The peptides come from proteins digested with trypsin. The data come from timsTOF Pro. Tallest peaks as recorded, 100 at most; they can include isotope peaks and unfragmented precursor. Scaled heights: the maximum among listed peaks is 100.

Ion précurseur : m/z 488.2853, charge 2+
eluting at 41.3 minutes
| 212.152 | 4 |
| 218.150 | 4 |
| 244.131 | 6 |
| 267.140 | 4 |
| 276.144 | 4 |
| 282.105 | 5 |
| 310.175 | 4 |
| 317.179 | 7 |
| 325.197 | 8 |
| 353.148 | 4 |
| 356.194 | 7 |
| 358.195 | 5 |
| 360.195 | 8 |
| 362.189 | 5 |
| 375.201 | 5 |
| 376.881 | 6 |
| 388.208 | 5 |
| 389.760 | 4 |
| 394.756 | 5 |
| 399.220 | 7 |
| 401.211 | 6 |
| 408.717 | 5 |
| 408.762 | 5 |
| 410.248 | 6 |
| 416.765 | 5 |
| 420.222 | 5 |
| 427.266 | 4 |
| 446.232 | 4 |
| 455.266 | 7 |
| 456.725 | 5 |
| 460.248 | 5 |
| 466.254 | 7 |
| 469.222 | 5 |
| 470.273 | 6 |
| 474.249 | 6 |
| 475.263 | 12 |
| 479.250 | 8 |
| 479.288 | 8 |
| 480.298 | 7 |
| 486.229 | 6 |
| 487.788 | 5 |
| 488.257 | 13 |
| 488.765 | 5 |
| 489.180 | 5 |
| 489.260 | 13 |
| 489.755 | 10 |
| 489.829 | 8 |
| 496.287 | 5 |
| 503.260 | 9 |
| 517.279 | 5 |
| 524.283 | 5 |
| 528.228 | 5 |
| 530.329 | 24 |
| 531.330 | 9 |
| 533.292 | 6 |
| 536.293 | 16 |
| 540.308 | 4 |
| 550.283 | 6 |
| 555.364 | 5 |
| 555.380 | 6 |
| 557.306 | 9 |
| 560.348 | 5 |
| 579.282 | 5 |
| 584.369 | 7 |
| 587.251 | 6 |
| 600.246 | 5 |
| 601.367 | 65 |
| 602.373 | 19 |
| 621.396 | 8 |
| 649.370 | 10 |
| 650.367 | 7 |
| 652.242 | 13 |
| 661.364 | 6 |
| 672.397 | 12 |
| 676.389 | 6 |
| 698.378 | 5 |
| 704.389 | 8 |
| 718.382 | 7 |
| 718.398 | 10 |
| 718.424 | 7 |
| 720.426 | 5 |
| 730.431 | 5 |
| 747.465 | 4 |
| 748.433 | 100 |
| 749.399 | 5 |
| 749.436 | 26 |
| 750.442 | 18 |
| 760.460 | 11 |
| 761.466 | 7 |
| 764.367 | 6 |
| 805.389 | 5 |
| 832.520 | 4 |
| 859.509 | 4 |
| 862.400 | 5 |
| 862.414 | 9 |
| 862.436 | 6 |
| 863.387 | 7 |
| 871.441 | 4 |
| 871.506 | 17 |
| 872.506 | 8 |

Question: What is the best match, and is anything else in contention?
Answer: NLFAGNLVK - 95%

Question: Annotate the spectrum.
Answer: 356.19 int(AGNL), 375.20 b3, 475.26 a5, 486.23 b5-17, 503.26 b5, 530.33 y5, 531.33 y5 isotope, 601.37 y6, 602.37 y6 isotope, 748.43 y7, 749.44 y7 isotope, 750.44 y7 2nd isotope

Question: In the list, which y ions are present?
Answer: y5, y6 and y7.

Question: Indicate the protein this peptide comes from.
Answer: Lipopolysaccharide biosynthesis protein RfbH (rfbH, A0A5M5ZQF7), residues 380 to 388.

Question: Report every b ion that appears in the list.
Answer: b3 and b5.

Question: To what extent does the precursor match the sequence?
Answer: Compared with the calculated m/z (488.2847), the error amounts to +1.2 ppm.